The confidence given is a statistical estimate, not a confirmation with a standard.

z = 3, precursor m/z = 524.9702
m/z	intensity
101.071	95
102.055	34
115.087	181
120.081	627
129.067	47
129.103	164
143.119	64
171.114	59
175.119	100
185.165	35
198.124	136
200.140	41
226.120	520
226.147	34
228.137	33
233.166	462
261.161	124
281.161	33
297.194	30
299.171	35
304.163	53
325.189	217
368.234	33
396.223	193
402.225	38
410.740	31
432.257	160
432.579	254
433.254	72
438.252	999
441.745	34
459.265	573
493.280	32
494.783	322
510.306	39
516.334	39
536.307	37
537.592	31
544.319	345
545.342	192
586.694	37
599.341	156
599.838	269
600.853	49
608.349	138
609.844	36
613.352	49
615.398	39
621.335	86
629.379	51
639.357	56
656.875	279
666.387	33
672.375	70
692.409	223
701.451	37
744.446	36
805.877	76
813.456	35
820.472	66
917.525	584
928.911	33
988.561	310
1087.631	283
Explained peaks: y1 175.119; y2 304.163; y3 432.257; y4 545.342; y5 692.409; y6 820.472; y6++ 410.740; y7 917.525; y7++ 459.265; y8 988.561; y8++ 494.783; y9 1087.631; y9++ 544.319; y10++ 608.349; y11++ 656.875; y11+++ 438.252; b2 261.161; y6-NH3++ 402.225; y10-H2O++ 599.341; y10-NH3++ 599.838; b6-NH3 639.357; a2 233.166; VA-CO internal 143.119; VA internal 171.114; PQ-CO internal 198.124; QV-CO internal 200.140; PQ internal 226.120; QV internal 228.137; QVA internal 299.171; PQV internal 325.189; PQVA internal 396.223; PQVAP internal 493.280; PQVAPQ internal 621.335; immonium Q 101.071; immonium E 102.055; immonium F 120.081
Peptide candidates:
1. LFPQVAPQFLKER (confidence 99%)
PTMs: none
Theoretical neutral mass: 1571.8824 Da
Precursor mass error: +4.0 ppm
Share of listed intensity explained: 83%
Bonds covered: 11 of 12
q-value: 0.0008
Measured neutral mass: 1571.889 Da

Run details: The sample was obtained from Desulfofundulus sp. TPOSR. Recorded for this sample: strain: TPOSR (DSM 110707); genome: GCF_011393055.1; material: cells; treatment: lactate (20 mM) as electron donor; time: mid-exponential phase. Enzymatic digestion was performed using trypsin. Fragment spectra were generated by HCD and measured on Orbitrap Exploris 480.